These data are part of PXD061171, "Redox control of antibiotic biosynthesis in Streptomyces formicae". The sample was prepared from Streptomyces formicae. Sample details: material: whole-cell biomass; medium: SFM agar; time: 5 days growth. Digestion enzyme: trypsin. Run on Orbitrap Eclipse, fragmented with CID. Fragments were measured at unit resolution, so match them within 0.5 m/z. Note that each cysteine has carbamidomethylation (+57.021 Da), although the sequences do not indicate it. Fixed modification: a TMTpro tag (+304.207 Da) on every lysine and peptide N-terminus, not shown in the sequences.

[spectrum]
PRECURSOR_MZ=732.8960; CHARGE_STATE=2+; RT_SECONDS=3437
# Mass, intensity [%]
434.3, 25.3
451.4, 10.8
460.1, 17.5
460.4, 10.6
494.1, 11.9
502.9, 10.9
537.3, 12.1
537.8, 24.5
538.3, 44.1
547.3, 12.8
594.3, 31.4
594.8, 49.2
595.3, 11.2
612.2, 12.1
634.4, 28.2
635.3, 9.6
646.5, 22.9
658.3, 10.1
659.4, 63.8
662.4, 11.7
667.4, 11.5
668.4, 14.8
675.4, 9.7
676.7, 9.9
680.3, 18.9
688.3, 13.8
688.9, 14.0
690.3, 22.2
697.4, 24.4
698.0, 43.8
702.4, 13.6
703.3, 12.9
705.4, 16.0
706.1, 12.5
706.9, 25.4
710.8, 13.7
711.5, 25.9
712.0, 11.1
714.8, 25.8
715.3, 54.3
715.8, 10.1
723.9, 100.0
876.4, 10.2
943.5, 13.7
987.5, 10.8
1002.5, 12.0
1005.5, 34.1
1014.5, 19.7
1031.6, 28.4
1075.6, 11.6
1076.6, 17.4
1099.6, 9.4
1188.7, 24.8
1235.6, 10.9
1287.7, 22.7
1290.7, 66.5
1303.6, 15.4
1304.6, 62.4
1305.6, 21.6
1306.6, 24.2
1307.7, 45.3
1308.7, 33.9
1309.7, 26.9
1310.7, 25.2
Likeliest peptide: ELVETEAVDR
Reliability: 0.99
Other contenders: nothing close
PTMs: only the fixed ones | Monoisotopic mass: 1463.7792 Da | Precursor mass error: -1.2 ppm | Bonds covered: 8 of 9 | Protein: Putative regulatory protein (KY5_0663c, A0A291Q1S0) | Position in protein: 454-463
Fragment matches: 723.9 = prec-H2O++; 1290.7 = b9; 1005.5 = b6; 1031.6 = y9; 434.3 = b1; 646.5 = b3; 690.3 = y6; 460.1 = y4 or y8++; 1076.6 = b7; 547.3 = b2; 987.5 = b6-H2O; 876.4 = b5